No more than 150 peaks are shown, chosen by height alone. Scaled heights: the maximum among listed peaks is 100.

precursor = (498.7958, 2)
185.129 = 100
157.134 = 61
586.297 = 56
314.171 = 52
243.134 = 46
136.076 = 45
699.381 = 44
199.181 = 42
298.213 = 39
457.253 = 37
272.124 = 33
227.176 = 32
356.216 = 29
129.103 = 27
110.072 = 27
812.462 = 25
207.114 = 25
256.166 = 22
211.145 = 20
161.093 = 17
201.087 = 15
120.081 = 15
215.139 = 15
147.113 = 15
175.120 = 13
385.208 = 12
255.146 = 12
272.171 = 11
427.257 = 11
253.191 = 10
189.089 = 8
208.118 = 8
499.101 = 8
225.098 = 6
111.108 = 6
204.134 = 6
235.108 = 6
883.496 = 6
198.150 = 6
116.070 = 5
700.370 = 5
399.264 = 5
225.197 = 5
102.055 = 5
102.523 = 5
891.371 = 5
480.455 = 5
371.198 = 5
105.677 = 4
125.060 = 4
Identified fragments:
ion	m/z
y1 +R	175.12
y2 +P	272.17
y4 +GQ	457.25
y5 +E	586.30
y6 +L	699.38
y7 +L	812.46
y8 +A	883.50
b2 +LA	185.13
b3 +L	298.21
y2-17	255.15
a2	157.13
int LL-28	199.18
int LE-28	215.14
int LL	227.18
int LE	243.13
int LLE	356.22
int ALLE	427.26
immonium E	102.06
Ranked matches:
1) LALLEGQPR, probability 99%
Modified residues: none
Monoisotopic mass: 995.5764 Da
Share of listed intensity explained: 57%
Cleavages seen: 7 of 8
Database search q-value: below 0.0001
From protein: Response regulator aspartate phosphatase B (rapB, P70962)
Taxon: Bacillus subtilis
Observed mass: 995.577 Da
Stretches of unproven order: G6-Q7

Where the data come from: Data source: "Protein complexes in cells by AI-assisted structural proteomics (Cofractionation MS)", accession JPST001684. Species sampled: Bacillus subtilis subsp. subtilis str. 168. Recorded for this sample: strain: 168. The digestion used trypsin. The mass spectrometer used for acquisition was Q Exactive.